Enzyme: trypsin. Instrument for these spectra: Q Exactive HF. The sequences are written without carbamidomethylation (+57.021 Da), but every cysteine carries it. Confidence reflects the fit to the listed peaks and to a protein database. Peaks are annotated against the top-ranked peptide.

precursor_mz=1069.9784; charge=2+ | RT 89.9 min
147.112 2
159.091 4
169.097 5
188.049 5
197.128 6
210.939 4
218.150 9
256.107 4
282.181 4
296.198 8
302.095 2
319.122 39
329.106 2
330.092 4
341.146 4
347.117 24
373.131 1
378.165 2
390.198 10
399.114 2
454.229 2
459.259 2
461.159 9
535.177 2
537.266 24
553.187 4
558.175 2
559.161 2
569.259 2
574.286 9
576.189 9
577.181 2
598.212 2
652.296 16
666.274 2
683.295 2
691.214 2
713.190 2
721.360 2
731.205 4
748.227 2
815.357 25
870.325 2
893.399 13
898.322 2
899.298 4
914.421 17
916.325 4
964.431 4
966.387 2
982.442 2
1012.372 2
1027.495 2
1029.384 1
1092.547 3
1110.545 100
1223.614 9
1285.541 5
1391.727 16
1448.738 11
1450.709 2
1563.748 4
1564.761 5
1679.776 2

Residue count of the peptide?
19 residues long.

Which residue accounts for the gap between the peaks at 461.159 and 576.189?
A difference of 115.030 is observed; it matches aspartate (D), residue mass 115.027.

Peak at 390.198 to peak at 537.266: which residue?
The gap amounts to 147.068; the matching residue is phenylalanine (F) at residue mass 147.068.

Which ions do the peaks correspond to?
1110.545 -> y(10), 319.122 -> a(2), 815.357 -> y(7), 347.117 -> b(2), 537.266 -> y(5), 914.421 -> y(8), 652.296 -> y(6), 1391.727 -> y(13), 1448.738 -> y(14), 390.198 -> y(4), 218.150 -> y(2), 461.159 -> b(3), 576.189 -> b(4), 574.286 -> int(PVVYD), 296.198 -> int(PVV), 197.128 -> int(PV), 169.097 -> int(PA), 341.146 -> int(N[+0.9840]GPA), 159.091 -> Imm-W, 916.325 -> b(8), 731.205 -> b(6)-NH3, 899.298 -> b(8)-NH3, 282.181 -> int(PAI), 1092.547 -> y(10)-H2O, 459.259 -> int(PVVY), 378.165 -> int(VYD), 329.106 -> b(2)-H2O, 558.175 -> b(4)-H2O, 898.322 -> b(8)-H2O, 147.112 -> y(1), 748.227 -> b(6), 691.214 -> b(5), 559.161 -> b(4)-NH3, 1012.372 -> b(9)-NH3

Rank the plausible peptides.
CWNDN[+0.9840]GPAIPVVYDFGDAK (confident, 99%)

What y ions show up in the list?
y1, y2, y4, y5, y6, y7, y8, y10, y13 and y14.

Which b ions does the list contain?
b2, b3, b4, b5, b6 and b8.